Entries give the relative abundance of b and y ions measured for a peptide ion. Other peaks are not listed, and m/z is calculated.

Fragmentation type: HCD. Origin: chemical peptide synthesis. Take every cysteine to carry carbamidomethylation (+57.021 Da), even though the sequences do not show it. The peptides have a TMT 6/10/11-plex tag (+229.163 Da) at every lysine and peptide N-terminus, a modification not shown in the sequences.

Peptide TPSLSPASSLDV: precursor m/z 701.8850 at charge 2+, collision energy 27
[
233.113 (15) "y2",
331.218 (11) "b1",
346.197 (5) "y3",
628.387 (17) "b4",
688.351 (15) "y7",
715.419 (100) "b5",
883.509 (29) "b7",
970.541 (15) "b8",
1057.573 (17) "b9",
1170.657 (6) "b10"
]

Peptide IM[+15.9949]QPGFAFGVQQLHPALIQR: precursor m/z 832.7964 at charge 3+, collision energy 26
[
175.119 (3) "y1",
303.178 (6) "y2",
343.254 (6) "b1",
416.262 (6) "y3",
417.751 (11) "y7^2",
474.293 (3) "y8^2",
529.346 (3) "y4",
538.322 (3) "y9^2",
600.383 (3) "y5",
602.352 (9) "y10^2",
618.348 (11) "b3",
651.886 (6) "y11^2",
680.396 (11) "y12^2",
697.436 (100) "y6",
753.931 (6) "y13^2",
772.422 (6) "b5",
789.449 (3) "y14^2",
834.494 (63) "y7",
900.477 (63) "b14^2",
919.491 (11) "b6",
940.021 (11) "y17^2",
947.578 (20) "y8",
984.522 (3) "b16^2",
990.528 (26) "b7",
1041.064 (9) "b17^2",
1075.637 (17) "y9",
1077.568 (6) "y19^2",
1097.606 (9) "b18^2",
1137.596 (11) "b8",
1161.635 (9) "b19^2",
1194.618 (14) "b9",
1203.696 (17) "y10",
1293.686 (17) "b10",
1359.786 (6) "y12",
1421.745 (6) "b11",
1549.803 (3) "b12",
1662.888 (9) "b13"
]

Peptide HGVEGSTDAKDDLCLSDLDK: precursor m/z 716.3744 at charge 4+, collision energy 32
[
262.163 (3) "b3^2",
302.697 (4) "y3^2",
326.684 (10) "b4^2",
355.195 (12) "b5^2",
367.229 (6) "b1",
376.276 (61) "y1",
398.711 (7) "b6^2",
403.727 (2) "y5^2",
424.251 (5) "b2",
449.235 (3) "b7^2",
460.269 (2) "y6^2",
480.933 (6) "b10^3",
491.303 (100) "y2",
506.749 (23) "b8^2",
519.275 (3) "b11^3",
523.319 (11) "b3",
540.284 (2) "y7^2",
542.267 (7) "b9^2",
557.618 (38) "b12^3",
595.312 (15) "b13^3",
604.387 (43) "y3",
648.656 (9) "b14^3",
652.362 (8) "b4",
656.012 (2) "y13^3",
686.351 (3) "b15^3",
709.383 (8) "b5",
719.414 (43) "y4",
720.896 (18) "b10^2",
753.704 (2) "b17^3",
778.409 (14) "b11^2",
796.415 (6) "b6",
806.446 (51) "y5",
835.923 (41) "b12^2",
890.482 (2) "y11^2",
892.465 (44) "b13^2",
897.463 (2) "b7",
919.530 (10) "y6",
972.480 (26) "b14^2",
983.514 (2) "y13^2",
1012.490 (4) "b8",
1029.022 (6) "b15^2",
1034.038 (2) "y14^2",
1072.538 (2) "b16^2",
1079.560 (3) "y7",
1130.052 (12) "b17^2"
]

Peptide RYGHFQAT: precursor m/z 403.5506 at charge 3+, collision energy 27
[
120.066 (30) "y1",
191.103 (9) "y2",
372.211 (49) "b4^2",
445.745 (50) "b5^2",
509.775 (100) "b6^2",
545.293 (23) "b7^2",
743.415 (4) "b4",
890.483 (3) "b5"
]

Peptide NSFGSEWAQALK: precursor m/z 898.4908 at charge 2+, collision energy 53
[
344.213 (100) "b1",
376.276 (34) "y1",
431.245 (60) "b2",
489.360 (8) "y2",
560.397 (5) "y3",
578.314 (17) "b3",
635.335 (27) "b4",
688.456 (1) "y4",
722.367 (21) "b5",
851.410 (20) "b6",
1037.489 (2) "b7"
]

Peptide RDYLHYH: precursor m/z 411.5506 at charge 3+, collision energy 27
[
156.077 (69) "y1",
193.639 (1) "b1^2",
251.153 (9) "b2^2",
319.140 (10) "y2",
332.684 (2) "b3^2",
389.226 (5) "b4^2",
456.199 (3) "y3",
457.756 (100) "b5^2",
501.298 (1) "b2",
539.288 (34) "b6^2",
732.346 (2) "y5",
777.446 (7) "b4",
914.505 (7) "b5"
]

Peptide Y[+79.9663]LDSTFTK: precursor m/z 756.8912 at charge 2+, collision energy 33
[
376.276 (58) "y1",
473.200 (51) "b1",
477.323 (40) "y2",
586.284 (17) "b2",
624.392 (25) "y3",
701.311 (100) "b3",
725.440 (16) "y4",
788.343 (9) "b4",
812.472 (70) "y5",
889.391 (5) "b5",
927.498 (13) "y6",
1036.459 (5) "b6",
1040.583 (17) "y7",
1137.507 (3) "b7"
]

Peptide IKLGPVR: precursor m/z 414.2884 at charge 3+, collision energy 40
[
175.119 (75) "y1",
271.176 (1) "y5^2",
274.187 (1) "y2",
343.254 (16) "b1",
350.760 (38) "b2^2",
371.240 (8) "y3",
407.302 (21) "b3^2",
428.262 (16) "y4",
435.812 (100) "b4^2",
449.805 (10) "y6^2",
484.339 (3) "b5^2",
541.346 (13) "y5",
700.512 (1) "b2",
870.618 (2) "b4",
898.604 (2) "y6"
]